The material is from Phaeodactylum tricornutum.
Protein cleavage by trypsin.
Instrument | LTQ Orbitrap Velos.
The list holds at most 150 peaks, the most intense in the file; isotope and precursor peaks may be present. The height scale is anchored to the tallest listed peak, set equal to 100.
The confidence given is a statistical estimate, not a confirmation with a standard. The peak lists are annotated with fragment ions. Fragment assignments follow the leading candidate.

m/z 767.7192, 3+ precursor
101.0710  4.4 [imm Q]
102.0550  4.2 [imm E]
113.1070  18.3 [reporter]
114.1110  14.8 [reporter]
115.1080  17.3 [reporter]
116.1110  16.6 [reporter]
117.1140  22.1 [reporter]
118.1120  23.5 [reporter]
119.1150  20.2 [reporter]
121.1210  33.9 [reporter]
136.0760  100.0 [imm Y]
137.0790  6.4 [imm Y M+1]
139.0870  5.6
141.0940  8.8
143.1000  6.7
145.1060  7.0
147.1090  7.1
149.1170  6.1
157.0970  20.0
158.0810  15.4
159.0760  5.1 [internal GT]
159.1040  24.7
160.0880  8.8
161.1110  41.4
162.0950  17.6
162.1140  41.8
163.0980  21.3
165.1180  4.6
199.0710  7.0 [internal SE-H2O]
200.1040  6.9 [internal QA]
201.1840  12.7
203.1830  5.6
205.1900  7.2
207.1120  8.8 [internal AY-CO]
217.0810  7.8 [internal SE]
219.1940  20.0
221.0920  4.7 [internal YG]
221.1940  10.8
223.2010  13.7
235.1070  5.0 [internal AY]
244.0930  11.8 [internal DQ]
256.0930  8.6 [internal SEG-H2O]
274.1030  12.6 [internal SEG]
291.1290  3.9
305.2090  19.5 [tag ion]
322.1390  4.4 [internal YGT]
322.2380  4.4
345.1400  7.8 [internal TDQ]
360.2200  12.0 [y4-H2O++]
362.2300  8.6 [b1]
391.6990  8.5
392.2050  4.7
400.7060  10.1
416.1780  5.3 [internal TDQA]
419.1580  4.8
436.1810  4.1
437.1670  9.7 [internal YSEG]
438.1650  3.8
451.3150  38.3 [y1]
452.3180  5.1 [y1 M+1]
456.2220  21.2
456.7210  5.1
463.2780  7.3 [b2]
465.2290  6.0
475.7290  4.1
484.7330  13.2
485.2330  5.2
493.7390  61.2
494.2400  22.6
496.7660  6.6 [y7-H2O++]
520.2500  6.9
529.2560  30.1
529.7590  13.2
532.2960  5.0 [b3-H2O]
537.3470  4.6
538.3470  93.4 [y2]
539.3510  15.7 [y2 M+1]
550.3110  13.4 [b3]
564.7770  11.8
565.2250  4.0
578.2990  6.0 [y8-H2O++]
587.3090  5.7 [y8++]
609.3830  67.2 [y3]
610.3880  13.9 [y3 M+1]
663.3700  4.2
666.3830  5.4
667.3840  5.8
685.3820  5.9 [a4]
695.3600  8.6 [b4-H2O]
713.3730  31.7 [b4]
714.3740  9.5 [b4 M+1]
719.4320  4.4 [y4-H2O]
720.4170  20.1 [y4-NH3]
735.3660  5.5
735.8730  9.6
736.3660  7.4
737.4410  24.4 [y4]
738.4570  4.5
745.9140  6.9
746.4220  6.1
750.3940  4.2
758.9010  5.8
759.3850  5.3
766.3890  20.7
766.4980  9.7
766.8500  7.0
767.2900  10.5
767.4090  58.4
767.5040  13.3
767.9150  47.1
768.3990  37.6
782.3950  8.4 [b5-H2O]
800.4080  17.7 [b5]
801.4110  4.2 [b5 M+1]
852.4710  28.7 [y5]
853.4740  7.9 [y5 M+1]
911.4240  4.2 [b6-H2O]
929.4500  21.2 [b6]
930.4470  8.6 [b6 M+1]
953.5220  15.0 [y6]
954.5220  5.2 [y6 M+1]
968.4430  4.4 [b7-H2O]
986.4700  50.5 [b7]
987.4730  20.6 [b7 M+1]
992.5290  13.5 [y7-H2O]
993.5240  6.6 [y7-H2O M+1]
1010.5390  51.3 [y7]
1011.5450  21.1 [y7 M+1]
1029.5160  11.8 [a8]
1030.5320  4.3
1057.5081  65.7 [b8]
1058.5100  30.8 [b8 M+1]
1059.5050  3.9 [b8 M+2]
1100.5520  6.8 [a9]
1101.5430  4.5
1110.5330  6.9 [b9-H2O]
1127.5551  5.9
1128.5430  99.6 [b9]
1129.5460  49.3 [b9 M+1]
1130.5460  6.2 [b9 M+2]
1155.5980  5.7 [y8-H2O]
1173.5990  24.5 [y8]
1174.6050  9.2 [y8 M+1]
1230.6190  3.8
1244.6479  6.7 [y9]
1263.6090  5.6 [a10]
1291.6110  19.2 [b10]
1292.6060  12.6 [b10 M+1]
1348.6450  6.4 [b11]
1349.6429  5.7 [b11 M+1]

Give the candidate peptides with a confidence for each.
[iTRAQ8plex]-GTSYSEGAAYGTDQASK[iTRAQ8plex] - 0.99

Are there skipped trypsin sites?
Zero.

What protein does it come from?
Uncharacterized protein (PTTT1_LOCUS10776, A0A8J9S4S7), residues 43 to 59.

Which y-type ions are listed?
y1, y2, y3, y4, y5, y6, y7, y8 and y9.

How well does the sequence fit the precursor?
Error -1.1 ppm vs. calculated m/z 767.7200.